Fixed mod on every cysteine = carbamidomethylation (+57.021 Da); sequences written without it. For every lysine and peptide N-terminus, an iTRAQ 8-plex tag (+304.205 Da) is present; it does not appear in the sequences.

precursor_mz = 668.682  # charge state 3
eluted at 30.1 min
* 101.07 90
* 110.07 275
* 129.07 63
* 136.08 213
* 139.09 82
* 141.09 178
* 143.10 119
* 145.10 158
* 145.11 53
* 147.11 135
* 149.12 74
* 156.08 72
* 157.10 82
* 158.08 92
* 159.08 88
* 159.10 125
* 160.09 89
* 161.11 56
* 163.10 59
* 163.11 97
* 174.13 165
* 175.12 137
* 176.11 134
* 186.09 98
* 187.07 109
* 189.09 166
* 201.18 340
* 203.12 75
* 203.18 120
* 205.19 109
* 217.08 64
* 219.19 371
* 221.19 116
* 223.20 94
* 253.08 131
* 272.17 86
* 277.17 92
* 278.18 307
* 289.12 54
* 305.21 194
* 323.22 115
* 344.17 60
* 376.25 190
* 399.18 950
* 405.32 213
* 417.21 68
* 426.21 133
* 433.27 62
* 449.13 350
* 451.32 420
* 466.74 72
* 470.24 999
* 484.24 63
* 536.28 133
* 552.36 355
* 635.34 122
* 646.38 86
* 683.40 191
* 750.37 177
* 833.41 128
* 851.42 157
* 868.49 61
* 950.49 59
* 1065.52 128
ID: ACVDTVDAGQMTK, probability 0.99
Modified residues: only the fixed ones
Molecular formula: C69[13C]14H142N22[15N]2O28S2
Matched intensity: 21%
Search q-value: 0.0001
From protein: Isocitrate dehydrogenase [NADP] (C7M84_023456, A0A3R7SZS6)
Position in protein: 396-408
Measured neutral mass: 2003.024 Da
Fragment assignments: {"451.32": "y1", "552.36": "y2", "683.40": "y3", "376.25": "b1", "750.37": "b4", "851.42": "b5", "536.28": "b2", "833.41": "b5-H2O", "1065.52": "b7", "635.34": "b3", "101.07": "imm(Q)", "868.49": "y5", "950.49": "b6"}

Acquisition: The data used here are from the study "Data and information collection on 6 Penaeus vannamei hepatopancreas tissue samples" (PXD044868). Sample origin: Penaeus vannamei. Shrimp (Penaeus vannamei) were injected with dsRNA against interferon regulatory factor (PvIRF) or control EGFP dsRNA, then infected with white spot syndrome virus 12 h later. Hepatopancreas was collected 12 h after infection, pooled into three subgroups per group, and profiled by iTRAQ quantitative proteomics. Conditions of this sample: material: hepatopancreas; treatment: white spot syndrome virus infection; time: 12 h post infection. Peptides were generated by digestion with trypsin. The instrument in this experiment was Q Exactive HF.